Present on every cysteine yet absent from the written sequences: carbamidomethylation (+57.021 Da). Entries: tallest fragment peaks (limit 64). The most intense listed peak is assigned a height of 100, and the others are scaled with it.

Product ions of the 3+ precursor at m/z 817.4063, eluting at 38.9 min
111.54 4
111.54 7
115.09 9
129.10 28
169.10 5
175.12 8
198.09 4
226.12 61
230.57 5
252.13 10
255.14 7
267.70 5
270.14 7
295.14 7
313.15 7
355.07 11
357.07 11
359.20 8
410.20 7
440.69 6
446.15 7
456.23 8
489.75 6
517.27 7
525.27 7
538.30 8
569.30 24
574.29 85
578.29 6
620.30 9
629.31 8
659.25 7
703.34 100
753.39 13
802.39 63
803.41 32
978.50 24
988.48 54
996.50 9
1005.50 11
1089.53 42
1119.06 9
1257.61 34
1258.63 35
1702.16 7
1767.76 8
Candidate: GSAPQSGAKPSPQPATWVEGASSPR [0.90]
Molecular formula: C105H164N32O36; Precursor mass error: -0.6 ppm; Share of listed intensity explained: 74%; Species: Homo sapiens; Residues the ladder does not order: G1-P4, S6-Q13, P14-A15, A21-S22, S23-P24
Fragment ions:
- AP internal, 169.10
- y1, 175.12
- b3-H2O, 198.09
- PQ internal, 226.12
- PAT-H2O internal, 252.13
- y2-NH3, 255.14
- PAT internal, 270.14
- b4-H2O, 295.14
- b4, 313.15
- y3, 359.20
- PSPQ internal, 410.20
- y5, 517.27
- PQSGAK internal, 569.30
- y6, 574.29
- PSPQPA internal, 578.29
- y12-H2O²⁺, 620.30
- y12²⁺, 629.31
- y7, 703.34
- y8, 802.39
- y9, 988.48
- y20-H2O²⁺, 996.50
- y20²⁺, 1005.50
- y10, 1089.53
- y12, 1257.61
- y12 13C, 1258.63

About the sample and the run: Sample from Homo sapiens. The peptides result from digestion with trypsin. These are HCD spectra.